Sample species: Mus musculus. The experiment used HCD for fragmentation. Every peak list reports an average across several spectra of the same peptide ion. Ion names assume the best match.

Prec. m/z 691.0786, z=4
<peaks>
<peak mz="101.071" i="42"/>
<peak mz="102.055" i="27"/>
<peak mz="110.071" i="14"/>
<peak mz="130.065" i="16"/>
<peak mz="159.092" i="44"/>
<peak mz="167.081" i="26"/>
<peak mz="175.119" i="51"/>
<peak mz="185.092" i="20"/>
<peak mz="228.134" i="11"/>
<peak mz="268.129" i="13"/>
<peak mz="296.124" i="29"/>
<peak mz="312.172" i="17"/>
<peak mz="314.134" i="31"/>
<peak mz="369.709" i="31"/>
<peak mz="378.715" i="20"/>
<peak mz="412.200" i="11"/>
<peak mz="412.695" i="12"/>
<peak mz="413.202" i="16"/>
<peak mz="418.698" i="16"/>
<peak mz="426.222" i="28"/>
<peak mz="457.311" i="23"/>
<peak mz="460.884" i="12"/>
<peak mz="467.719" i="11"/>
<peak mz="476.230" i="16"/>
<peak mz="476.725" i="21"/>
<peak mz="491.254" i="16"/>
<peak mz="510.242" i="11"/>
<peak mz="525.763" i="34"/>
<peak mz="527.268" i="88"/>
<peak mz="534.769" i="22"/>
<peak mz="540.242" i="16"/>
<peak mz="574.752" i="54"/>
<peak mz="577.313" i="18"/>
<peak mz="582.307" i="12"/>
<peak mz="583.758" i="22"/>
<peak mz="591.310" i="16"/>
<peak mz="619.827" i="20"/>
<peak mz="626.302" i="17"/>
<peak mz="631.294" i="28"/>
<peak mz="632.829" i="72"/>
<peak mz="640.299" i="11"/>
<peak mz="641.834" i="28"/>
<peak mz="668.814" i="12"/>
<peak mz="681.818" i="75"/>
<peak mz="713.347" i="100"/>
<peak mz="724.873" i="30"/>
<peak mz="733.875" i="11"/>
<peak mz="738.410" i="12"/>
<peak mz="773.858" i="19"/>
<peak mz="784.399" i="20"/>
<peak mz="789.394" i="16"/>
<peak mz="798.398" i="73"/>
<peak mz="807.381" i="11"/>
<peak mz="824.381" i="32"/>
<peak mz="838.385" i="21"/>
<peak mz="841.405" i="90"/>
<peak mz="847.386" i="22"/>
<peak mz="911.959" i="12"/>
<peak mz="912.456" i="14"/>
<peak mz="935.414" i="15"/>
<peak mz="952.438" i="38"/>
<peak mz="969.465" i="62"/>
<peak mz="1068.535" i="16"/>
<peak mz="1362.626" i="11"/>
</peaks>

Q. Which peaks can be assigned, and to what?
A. 101.071 Imm-Q | 102.055 Imm-E | 110.071 Imm-H | 159.092 Imm-W | 167.081 internal-PS-H2O | 175.119 y1 | 185.092 internal-PS | 228.134 internal-VQ | 296.124 internal-PSE-H2O | 314.134 internal-PSE | 369.709 b5-H3PO4^2+ | 412.200 y6-H2O^2+ | 412.695 y6-NH3^2+ | 413.202 internal-PSEV | 418.698 b5^2+ | 426.222 y3 | 457.311 b2 | 460.884 b10^3+ | 476.230 y7-H2O^2+ | 476.725 y7-NH3^2+ | 491.254 b7-H3PO4^2+ | 510.242 y4-NH3 | 525.763 y8-H2O^2+ | 527.268 y4 | 534.769 y8^2+ | 540.242 b7^2+ | 574.752 b8-H2O^2+ | 583.758 b8^2+ | 591.310 b9-H3PO4^2+ | 631.294 b9-H2O^2+ | 640.299 b9^2+ | 641.834 b10-H3PO4^2+ | 681.818 b10-H2O^2+ | 713.347 y5 | 733.875 b12-H3PO4^2+ | 738.410 b5-H3PO4 | 773.858 b12-H2O^2+ | 789.394 y13-H2O^2+ | 798.398 y13^2+ | 824.381 y6-NH3 | 838.385 b13-H2O^2+ | 841.405 y6 | 847.386 b13^2+ | 911.959 b15-H3PO4^2+ | 912.456 b15-H3PO4^2+ M+1 | 952.438 y7-NH3 | 969.465 y7 | 1068.535 y8 | 1362.626 b10-H2O

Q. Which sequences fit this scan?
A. (itraq4)-RRPS(ph)DENSITPSEVQQWTNHR, firm, 99%

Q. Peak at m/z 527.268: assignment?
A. The ion y4 gives the peak at m/z 527.268; it corresponds to the last 4 residues (TNHR), charge 1+.

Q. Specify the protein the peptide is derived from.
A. Liprin-beta-1 (Ppfibp1, Q8C8U0), residues 750 to 770.

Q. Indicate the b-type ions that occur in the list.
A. b2, b5, b7, b8, b9, b10 and b13.